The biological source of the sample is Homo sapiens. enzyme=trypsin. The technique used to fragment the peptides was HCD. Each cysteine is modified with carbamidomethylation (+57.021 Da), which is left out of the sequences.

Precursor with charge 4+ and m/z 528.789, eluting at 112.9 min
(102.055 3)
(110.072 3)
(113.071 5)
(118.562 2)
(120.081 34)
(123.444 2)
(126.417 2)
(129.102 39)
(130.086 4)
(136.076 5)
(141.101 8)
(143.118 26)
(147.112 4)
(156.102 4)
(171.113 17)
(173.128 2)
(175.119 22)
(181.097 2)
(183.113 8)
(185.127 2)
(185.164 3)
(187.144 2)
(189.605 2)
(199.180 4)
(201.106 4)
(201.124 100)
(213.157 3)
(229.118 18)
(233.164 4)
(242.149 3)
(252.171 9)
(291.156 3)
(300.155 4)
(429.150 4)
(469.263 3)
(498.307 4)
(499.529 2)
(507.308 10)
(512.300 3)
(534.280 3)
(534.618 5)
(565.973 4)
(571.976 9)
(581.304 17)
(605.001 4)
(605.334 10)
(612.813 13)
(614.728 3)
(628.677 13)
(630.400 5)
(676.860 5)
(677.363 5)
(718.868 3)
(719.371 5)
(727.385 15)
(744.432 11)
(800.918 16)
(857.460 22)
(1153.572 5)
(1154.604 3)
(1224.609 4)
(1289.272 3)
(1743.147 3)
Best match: DIAVLFTKASEVEKYKDR
Certainty: 0.99
Modified residues: none | Monoisotopic mass: 2111.1263 Da | Share of listed intensity explained: 69% | Organism: Homo sapiens | Measured neutral mass: 2111.127 Da
Ions assigned: 201.124 a2; 120.081 imm. F; 143.118 int(AV-CO); 175.119 y1; 857.460 y14^2; 229.118 b2; 581.304 y4; 171.113 int(AV); 800.918 y13^2; 727.385 y12^2; 628.677 y16^3; 612.813 y10^2; 571.976 y14^3; 677.363 y11^2+i; 534.618 y13^3+i; 719.371 y12-NH3^2+i; 136.076 imm. Y; 676.860 y11^2; 1153.572 y9; 1224.609 y10; 300.155 b3; 605.001 y15^3; 185.164 int(VL-CO); 213.157 int(VL); 102.055 imm. E; 718.868 y12-NH3^2; 534.280 y13^3; 512.300 b5; 469.263 y7^2; 291.156 y4^2; 185.127 int(IA)